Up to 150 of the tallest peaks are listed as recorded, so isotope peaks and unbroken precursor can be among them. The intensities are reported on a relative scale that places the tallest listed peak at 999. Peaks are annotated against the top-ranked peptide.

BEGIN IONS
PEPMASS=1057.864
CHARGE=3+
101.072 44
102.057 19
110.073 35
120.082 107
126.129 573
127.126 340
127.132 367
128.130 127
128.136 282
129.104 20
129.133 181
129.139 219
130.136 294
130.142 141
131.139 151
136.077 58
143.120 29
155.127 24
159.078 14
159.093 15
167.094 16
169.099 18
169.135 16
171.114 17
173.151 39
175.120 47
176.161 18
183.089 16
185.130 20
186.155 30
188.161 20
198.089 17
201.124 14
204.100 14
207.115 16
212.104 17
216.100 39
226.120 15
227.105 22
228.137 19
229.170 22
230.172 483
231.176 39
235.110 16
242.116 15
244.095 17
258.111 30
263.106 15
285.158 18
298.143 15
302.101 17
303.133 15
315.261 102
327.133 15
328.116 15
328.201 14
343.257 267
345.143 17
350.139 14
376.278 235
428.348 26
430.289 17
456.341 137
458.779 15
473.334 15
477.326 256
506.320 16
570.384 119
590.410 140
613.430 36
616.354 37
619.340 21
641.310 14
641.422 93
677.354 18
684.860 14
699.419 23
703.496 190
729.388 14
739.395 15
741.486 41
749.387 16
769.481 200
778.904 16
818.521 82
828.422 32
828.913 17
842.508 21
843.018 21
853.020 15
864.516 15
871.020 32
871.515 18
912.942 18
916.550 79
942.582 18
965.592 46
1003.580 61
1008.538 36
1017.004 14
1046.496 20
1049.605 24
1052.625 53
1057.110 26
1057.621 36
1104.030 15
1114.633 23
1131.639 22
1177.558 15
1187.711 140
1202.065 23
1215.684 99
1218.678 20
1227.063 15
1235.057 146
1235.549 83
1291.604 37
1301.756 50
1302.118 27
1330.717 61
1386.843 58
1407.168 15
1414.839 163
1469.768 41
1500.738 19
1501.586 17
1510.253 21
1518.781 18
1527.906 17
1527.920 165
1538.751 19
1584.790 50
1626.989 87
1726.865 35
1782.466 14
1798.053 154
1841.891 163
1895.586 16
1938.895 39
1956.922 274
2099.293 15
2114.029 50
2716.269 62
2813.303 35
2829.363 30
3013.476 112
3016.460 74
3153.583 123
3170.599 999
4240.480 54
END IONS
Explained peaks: 376.278 y1 +K(+229.16), 477.326 y2 +T, 590.410 y3 +L, 703.496 y4 +L, 818.521 y5 +D, 965.592 y6 +F, 1052.625 y7 +S, 1215.684 y8 +Y, 1330.717 y9 +D, 1202.065 y19++, 2716.269 y22 +NAQ, 2829.363 y23 +I, 343.257 b1 +(+229.16)-L, 456.341 b2 +I, 570.384 b3 +N, 641.422 b4 +A, 769.481 b5 +Q, 916.550 b6 +F, 1003.580 b7 +S, 1131.639 b8 +Q, 1218.678 b9 +S, 1584.790 b12 +QE(+21.98)S, 1726.865 b14 +AA, 1841.891 b15 +D, 1956.922 b16 +D, 1938.895 b16-H2O, 315.261 a1, 428.348 a2, 613.430 a4, 741.486 a5, 159.078 int. SA, 198.089 int. SQ-H2O, 207.115 int. FS-CO, 216.100 int. SQ, 228.137 int. IN, 235.110 int. FS, 258.111 int. AAD, 263.106 int. FD, 302.101 int. ADD, 303.133 int. SQS, 345.143 int. SAAD, 350.139 int. SFD, 101.072 immonium Q, 120.082 immonium F, 136.077 immonium Y, 230.172 intact tag, 126.129 reporter, 127.126 reporter, 127.132 reporter, 128.130 reporter, 128.136 reporter, 129.133 reporter, 129.139 reporter, 130.136 reporter, 130.142 reporter, 131.139 reporter, 231.176 intact tag isotope
Possible peptides: {"(+229.16)-LINAQFSQSQESAADDYSFDLLTK(+229.16) plus a sodium ion in place of a proton (+21.982 Da), site not determined": "probable, 90%"}
Observed mass: 3170.570 Da

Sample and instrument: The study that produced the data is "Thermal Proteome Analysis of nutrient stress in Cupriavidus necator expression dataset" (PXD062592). Organism(s): Cupriavidus necator H16. Enzymatic digestion was performed using trypsin. Spectrometer: Q Exactive. The peak lists were processed by MaxQuant, which moves fragments of known charge to their 1+ m/z.